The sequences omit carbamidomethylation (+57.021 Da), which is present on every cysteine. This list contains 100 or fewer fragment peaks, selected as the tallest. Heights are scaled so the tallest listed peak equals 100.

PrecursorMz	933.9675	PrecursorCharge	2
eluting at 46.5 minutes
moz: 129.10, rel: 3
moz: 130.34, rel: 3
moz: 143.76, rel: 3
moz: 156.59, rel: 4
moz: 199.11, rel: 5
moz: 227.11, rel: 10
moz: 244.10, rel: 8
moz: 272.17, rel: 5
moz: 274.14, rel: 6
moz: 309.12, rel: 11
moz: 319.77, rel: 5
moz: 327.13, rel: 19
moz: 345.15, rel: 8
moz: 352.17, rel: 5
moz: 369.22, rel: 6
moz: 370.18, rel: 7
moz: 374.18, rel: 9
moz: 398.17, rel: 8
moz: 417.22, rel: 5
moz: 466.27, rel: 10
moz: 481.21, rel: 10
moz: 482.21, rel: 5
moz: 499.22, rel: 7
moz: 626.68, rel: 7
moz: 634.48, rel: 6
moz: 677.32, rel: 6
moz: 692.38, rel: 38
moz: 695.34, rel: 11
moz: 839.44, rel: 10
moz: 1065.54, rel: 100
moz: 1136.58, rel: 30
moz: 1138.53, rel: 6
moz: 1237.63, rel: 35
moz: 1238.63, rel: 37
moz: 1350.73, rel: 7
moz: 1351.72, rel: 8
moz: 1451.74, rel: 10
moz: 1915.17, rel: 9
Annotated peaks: y(4)+ = 466.27, y(6)+ = 692.38, y(7)+ = 839.44, y(9)+ = 1065.54, y(10)+ = 1136.58, y(11)+ = 1237.63, b(2)+ = 244.10, b(3)+ = 345.15, y(1)-H2O+ = 129.10, b(3)-H2O+ = 327.13, b(4)-H2O+ = 398.17, b(5)-H2O+ = 499.22, internal PE-CO = 199.11, internal PE = 227.11, internal TAT = 274.14, internal PEF = 374.18, y(11)+ isotope = 1238.63
Interpretation: ENTATLTAPEFPEFATK (prob. 99%)
Modified residues: none; Matched intensity: 71%; Cleavages seen: 8 of 16; Protein: Translation initiation factor eIF2 assembly protein (CDC123, O75794); Organism: Homo sapiens; Precursor neutral mass: 1865.920 Da

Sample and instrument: The specimen is from Homo sapiens. Fragmentation technique: HCD.